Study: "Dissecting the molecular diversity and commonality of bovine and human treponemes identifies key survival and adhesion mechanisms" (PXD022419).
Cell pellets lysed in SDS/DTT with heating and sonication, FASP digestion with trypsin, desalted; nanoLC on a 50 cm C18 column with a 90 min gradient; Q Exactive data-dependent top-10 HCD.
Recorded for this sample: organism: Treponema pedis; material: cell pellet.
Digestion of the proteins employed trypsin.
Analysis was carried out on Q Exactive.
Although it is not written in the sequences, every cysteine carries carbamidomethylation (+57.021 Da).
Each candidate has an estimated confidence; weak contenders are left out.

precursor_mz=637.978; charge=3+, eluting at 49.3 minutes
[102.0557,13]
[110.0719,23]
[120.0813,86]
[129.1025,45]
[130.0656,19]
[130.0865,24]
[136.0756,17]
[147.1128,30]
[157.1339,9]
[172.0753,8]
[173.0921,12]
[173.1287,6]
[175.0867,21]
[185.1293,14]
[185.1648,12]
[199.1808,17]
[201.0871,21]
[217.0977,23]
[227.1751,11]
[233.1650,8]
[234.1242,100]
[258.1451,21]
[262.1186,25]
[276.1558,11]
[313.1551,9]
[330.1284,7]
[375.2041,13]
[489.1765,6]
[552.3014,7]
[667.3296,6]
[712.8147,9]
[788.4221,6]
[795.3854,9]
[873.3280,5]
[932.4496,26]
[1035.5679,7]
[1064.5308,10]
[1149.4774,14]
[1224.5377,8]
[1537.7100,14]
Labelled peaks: y1 (147.11); y2 (276.16); y4 (552.30); y5 (667.33); y6 (795.39); y7 (932.45); y9 (1224.54); y11²⁺ (712.81); y12 (1537.71); b2 (262.12); b3 (375.20); y1-H2O (129.10); y1-NH3 (130.09); y2-H2O (258.15); y2-NH3²⁺ (130.07); a2 (234.12); int. LA-CO (157.13); int. AE-CO (173.09); int. LA (185.13); int. IL-CO (199.18); int. AE (201.09); int. IL (227.18); int. AEE (330.13); immonium E (102.06); immonium H (110.07); immonium F (120.08); immonium Y (136.08)
Proposed peptide: NFILAEEYHQDYLEK (0.99)
Modifications: none
Calculated monoisotopic mass: 1910.9050 Da
Bonds covered: 10 of 14
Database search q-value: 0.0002
Observed mass: 1910.912 Da